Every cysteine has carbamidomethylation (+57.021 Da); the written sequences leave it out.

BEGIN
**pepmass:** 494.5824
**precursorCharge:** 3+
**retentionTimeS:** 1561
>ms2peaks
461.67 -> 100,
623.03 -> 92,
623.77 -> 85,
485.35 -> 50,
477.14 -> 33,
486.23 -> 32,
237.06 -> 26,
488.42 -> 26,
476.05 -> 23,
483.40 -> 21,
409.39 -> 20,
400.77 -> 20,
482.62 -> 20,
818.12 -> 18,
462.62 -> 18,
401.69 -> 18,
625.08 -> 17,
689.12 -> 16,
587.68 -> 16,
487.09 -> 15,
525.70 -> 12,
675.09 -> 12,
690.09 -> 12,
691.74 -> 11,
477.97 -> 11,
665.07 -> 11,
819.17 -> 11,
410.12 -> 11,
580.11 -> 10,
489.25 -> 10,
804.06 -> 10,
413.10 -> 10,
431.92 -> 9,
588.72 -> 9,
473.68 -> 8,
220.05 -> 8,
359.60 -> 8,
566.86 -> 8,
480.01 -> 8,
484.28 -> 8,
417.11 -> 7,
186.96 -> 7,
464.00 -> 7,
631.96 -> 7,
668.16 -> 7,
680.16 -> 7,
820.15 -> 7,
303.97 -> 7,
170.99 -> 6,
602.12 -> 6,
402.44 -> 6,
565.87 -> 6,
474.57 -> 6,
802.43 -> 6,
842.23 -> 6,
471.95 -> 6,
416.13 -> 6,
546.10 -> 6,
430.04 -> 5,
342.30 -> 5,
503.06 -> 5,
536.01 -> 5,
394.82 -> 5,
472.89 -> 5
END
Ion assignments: y7 = 802.43 | y10^2 +CVL = 587.68 | y11^2 +A = 623.03 | y12^2 +H = 691.74 | y12^3 = 461.67 | b2 +VH = 237.06 | b7^2 = 409.39 | b8^2 +E = 473.68
Candidates, best first:
  VHACVLHEGQFGK | 0.99
Monoisotopic mass: 1480.7245 Da
Share of listed intensity explained: 28%
Cleavages seen: 6 of 12
Precursor neutral mass: 1480.725 Da

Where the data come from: Enzymatic digestion was performed using trypsin. MS2 fragmentation method: CID. MS2 resolution: low (0.5 m/z tolerance).